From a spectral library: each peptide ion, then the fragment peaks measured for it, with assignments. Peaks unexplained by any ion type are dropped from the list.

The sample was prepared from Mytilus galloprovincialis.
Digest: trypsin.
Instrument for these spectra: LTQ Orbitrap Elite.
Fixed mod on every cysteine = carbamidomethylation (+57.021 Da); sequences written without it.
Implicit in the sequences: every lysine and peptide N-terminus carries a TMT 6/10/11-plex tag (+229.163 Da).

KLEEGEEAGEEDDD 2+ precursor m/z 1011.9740
102.054 15 imm E
230.170 50 cleaved tag
231.061 29 y2-H2O
249.072 27 y2
258.107 9 int. EAG
316.113 8 int. EEG
559.431 16 a1
587.426 36 b1
700.510 27 b2
829.553 31 b3
958.586 21 b4
1015.616 19 b5
1116.667 56 a6
1144.660 60 b6
1245.714 54 a7
1273.701 100 b7
1316.740 22 a8
1344.742 28 b8
1401.763 28 b9
Reliability: secure

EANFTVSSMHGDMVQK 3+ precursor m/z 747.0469
110.071 97 imm H
120.080 17 imm F
195.087 10 int. HG
230.170 100 cleaved tag
310.115 26 int. HGD
359.212 8 b1
376.276 29 y1
441.154 8 int. MHGD
504.335 31 y2
544.292 41 b3
603.402 20 y3
663.364 12 a4
691.361 49 b4
734.445 26 y4
774.393 24 b5-H2O
792.406 64 b5
849.468 11 y5
891.477 42 b6
906.492 73 y6
960.490 14 b7-H2O
978.504 30 b7
1043.545 26 y7
1047.532 51 b8-H2O
1065.542 41 b8
1178.566 11 b9-H2O
1196.577 24 b9
Reliability: secure

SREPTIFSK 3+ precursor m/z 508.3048
120.081 37 imm F
230.170 98 cleaved tag
376.276 68 y1
456.276 11 b2-NH3
463.308 65 y2
585.321 47 b3-NH3
602.345 12 b3
610.377 100 y3
723.456 19 y4
783.419 23 b5-NH3
800.450 10 b5
885.534 18 a6
896.501 10 b6-NH3
913.527 10 b6
921.554 27 y6
1032.595 16 y7-H2O
Reliability: secure